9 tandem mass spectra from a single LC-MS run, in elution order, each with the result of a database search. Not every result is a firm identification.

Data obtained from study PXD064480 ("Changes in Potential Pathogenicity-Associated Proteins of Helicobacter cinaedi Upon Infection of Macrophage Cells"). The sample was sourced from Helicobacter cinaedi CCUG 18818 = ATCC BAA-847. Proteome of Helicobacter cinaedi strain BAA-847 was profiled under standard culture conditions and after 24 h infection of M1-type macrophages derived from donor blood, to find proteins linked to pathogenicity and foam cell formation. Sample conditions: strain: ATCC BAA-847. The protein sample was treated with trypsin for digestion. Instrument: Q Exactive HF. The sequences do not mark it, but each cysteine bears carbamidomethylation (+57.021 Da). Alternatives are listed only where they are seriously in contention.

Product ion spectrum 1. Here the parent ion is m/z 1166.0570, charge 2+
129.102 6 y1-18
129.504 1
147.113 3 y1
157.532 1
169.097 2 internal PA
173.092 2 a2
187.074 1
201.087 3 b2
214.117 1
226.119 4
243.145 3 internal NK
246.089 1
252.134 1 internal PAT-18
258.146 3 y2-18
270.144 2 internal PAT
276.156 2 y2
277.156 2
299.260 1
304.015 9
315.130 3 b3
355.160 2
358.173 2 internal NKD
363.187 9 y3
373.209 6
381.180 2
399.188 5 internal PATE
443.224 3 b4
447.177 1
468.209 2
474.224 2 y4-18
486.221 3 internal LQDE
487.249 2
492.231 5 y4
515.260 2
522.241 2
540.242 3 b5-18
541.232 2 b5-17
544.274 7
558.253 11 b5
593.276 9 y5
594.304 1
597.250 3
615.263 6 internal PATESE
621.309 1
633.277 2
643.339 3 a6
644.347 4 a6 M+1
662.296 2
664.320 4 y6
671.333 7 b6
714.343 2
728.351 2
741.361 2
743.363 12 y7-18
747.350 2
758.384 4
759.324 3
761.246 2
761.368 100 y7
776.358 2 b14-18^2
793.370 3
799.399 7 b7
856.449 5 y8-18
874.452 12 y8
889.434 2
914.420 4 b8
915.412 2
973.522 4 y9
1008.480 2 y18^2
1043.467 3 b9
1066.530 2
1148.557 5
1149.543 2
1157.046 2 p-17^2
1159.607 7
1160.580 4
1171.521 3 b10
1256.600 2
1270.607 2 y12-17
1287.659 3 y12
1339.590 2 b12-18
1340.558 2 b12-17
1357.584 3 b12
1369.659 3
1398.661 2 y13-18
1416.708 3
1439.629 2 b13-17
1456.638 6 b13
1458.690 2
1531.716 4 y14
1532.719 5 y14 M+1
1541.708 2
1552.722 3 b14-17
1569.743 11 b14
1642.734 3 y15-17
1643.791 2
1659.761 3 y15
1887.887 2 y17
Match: AENKDLQDEQGEVIPATESEK selected as M+1, almost certain, 99%
Modifications: none; Backbone bonds with an ion: 18 of 20

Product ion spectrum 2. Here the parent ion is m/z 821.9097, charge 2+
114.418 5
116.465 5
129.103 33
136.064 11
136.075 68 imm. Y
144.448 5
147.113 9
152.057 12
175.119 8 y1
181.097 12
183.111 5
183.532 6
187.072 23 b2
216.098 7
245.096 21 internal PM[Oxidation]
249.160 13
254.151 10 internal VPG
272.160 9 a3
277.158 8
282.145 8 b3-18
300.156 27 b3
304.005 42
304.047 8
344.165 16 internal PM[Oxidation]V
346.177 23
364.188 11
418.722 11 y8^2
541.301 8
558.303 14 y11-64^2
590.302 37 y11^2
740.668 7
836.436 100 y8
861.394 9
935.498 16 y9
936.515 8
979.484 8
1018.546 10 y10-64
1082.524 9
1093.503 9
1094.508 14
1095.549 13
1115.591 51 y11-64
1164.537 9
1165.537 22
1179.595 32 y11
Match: EGIYPM[Oxidation]VPGHEIAGR selected as M+1, almost certain, 99%
Modifications: oxidation on M6; Backbone bonds with an ion: 6 of 14

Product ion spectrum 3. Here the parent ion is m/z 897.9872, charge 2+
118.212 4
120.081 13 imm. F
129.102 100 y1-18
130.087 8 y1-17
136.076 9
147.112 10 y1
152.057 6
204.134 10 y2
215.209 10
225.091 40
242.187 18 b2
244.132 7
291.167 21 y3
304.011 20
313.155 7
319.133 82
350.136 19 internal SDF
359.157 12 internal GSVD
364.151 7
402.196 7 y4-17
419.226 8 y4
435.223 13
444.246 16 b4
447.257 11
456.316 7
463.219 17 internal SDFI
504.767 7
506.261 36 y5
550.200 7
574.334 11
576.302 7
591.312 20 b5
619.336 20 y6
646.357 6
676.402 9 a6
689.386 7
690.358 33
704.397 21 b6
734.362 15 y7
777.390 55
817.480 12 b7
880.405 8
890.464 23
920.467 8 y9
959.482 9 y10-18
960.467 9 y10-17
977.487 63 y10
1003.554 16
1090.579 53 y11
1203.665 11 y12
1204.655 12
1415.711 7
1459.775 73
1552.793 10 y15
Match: LKSDFIIGSVDISQSGK selected as M+1, almost certain, 99%
Modifications: none; Backbone bonds with an ion: 13 of 16

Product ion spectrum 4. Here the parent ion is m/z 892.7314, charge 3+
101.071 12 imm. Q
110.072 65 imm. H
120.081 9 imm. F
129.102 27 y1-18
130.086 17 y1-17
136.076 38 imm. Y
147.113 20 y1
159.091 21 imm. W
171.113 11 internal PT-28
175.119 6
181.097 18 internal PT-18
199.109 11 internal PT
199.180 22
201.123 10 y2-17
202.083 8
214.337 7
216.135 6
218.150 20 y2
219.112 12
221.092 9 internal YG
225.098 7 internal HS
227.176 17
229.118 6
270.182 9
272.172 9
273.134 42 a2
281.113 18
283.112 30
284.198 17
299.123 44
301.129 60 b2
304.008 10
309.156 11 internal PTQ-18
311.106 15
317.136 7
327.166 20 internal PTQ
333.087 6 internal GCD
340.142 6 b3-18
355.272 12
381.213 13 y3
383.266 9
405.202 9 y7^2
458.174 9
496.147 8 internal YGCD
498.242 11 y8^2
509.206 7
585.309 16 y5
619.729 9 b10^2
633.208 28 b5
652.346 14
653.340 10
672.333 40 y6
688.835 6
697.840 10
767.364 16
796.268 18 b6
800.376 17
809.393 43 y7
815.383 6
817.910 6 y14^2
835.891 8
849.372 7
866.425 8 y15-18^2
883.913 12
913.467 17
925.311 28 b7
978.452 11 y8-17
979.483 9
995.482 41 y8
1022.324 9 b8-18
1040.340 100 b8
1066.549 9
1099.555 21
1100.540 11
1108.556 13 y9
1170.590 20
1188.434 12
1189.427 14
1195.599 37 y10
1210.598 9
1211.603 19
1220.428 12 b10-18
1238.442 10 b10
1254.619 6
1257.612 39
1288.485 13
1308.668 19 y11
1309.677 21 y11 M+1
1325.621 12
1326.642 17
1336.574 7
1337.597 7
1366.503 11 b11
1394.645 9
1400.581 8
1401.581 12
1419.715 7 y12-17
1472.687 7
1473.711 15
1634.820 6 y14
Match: HYGCDYEDPTQLSIWHSGFYAK selected as M+2, almost certain, 99%
Modifications: only the fixed ones; Backbone bonds with an ion: 16 of 21

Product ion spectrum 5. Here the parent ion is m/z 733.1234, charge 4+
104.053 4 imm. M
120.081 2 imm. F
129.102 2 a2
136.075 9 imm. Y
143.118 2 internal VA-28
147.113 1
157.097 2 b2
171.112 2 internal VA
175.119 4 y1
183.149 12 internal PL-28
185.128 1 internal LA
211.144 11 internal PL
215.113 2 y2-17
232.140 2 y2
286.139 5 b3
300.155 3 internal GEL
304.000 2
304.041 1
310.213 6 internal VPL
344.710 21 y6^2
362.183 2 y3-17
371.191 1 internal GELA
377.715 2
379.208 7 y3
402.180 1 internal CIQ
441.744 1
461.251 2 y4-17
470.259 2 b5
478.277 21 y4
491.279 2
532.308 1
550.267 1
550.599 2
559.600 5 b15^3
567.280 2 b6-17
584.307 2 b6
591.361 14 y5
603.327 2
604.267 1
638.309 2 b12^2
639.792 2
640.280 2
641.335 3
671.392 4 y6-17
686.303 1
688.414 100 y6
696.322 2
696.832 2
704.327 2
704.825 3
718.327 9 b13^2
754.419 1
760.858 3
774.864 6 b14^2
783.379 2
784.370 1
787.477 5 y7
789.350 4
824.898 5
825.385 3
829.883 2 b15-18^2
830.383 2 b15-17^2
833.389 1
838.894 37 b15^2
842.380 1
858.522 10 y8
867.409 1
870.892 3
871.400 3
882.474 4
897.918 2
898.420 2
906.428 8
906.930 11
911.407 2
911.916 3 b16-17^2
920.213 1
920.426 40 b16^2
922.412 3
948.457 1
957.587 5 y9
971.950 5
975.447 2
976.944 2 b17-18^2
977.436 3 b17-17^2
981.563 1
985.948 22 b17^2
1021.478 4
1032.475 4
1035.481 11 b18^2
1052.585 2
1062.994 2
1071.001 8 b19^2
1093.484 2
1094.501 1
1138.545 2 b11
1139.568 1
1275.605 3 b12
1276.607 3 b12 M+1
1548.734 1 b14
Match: VGELANPADRDHCIQYMVAVPLVFGR selected as M+2, almost certain, 99%
Modifications: only the fixed ones; Backbone bonds with an ion: 19 of 25

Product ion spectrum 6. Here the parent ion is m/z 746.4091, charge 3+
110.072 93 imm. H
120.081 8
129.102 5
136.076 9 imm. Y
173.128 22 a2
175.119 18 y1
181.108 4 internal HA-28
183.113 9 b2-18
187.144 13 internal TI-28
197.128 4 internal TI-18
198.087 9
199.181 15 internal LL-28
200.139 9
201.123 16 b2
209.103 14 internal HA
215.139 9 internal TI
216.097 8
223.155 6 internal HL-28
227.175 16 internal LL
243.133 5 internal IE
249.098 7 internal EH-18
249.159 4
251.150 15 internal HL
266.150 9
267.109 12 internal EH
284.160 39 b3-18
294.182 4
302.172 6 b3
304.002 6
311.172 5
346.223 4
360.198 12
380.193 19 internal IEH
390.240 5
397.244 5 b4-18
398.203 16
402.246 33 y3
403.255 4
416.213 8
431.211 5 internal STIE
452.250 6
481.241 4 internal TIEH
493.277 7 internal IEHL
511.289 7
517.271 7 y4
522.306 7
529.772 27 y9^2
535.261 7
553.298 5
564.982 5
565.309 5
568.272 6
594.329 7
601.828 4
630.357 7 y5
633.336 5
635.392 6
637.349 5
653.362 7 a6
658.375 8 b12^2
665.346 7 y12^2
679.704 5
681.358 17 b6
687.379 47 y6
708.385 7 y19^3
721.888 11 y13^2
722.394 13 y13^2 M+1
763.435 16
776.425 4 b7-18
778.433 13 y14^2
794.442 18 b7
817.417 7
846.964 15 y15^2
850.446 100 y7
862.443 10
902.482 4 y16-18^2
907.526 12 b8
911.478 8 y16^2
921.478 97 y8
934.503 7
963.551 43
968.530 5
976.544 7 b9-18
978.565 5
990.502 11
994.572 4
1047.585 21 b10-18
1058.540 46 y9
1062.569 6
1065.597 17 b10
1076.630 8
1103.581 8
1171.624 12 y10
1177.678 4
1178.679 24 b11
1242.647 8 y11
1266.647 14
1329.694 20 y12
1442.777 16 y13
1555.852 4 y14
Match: ISTIEHLLSAIHAYGIDNIR selected as M+1, almost certain, 99%
Modifications: none; Backbone bonds with an ion: 18 of 19

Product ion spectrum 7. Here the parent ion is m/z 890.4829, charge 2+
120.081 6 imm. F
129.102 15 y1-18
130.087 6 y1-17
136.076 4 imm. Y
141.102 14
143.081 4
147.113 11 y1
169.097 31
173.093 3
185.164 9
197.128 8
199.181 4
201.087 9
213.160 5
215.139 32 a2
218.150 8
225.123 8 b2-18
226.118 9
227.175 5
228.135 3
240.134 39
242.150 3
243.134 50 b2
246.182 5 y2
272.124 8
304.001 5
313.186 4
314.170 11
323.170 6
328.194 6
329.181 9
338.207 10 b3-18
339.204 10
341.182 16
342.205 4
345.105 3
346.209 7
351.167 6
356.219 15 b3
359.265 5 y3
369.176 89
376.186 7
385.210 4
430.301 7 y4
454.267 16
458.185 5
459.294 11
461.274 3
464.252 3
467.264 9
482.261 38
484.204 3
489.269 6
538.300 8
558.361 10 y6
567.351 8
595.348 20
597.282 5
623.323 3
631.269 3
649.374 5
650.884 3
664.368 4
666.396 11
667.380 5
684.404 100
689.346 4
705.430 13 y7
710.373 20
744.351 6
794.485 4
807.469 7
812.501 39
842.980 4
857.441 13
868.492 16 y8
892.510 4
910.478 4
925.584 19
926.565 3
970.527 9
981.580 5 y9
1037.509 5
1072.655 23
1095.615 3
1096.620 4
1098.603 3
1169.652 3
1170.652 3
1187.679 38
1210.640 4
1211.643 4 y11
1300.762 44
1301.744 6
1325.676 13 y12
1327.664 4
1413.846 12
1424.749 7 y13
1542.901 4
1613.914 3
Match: ELLVNDN[Deamidated]LYFGAALVK, about even, 55%; ELLVN[Deamidated]DNLYFGAALVK, about even, 40%
Same sequence; the site is what is uncertain.

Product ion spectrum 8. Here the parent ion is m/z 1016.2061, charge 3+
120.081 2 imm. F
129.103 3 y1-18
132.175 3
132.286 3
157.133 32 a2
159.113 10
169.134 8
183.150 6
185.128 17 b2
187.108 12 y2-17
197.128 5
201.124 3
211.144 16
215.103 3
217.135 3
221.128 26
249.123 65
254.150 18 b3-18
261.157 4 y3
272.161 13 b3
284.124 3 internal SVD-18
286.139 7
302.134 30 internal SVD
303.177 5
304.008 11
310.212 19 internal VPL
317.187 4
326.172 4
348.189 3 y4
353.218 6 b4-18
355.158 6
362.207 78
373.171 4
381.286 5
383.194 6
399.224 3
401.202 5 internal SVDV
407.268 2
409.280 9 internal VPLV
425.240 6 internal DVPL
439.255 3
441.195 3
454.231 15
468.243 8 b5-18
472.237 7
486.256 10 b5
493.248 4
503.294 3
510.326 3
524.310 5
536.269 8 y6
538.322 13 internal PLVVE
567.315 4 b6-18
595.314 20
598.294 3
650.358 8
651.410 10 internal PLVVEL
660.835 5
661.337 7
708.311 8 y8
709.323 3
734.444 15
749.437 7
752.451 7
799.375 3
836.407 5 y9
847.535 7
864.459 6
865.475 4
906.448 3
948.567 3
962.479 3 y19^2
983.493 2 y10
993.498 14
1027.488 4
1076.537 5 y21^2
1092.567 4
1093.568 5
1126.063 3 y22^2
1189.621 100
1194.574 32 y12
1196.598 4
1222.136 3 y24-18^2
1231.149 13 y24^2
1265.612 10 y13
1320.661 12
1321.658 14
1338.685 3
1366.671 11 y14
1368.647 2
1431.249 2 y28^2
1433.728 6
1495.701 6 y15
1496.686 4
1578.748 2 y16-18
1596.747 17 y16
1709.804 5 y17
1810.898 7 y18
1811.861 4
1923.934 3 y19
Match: AISVDVPLVVELTITETAPNFKGDTSSGGK selected as M+1, almost certain, 99%
Modifications: none; Backbone bonds with an ion: 20 of 29

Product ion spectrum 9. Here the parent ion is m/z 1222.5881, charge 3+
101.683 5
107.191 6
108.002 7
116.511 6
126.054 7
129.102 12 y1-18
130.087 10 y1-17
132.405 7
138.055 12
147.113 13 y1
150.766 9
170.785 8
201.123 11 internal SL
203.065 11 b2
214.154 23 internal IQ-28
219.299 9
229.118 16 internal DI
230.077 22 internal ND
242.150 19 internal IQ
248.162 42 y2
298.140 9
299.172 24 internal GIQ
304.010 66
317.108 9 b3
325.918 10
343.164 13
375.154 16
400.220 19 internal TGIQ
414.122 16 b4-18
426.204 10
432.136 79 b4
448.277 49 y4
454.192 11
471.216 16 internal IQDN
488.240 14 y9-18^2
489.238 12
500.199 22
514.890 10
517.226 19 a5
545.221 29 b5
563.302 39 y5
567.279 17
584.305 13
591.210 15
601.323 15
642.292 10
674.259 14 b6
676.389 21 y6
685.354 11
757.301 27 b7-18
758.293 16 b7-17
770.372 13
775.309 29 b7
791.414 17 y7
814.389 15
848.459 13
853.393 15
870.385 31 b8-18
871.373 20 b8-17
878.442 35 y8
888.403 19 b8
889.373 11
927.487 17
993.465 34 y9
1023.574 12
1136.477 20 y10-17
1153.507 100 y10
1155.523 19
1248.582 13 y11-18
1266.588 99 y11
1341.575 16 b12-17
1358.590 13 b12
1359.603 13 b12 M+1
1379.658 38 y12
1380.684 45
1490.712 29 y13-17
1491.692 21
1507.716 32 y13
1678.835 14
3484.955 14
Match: DSNDIETIQDNLLGEVETGIQILCDSDIDSLTK selected as M+2, highly likely, 95%
Modifications: only the fixed ones; Backbone bonds with an ion: 20 of 32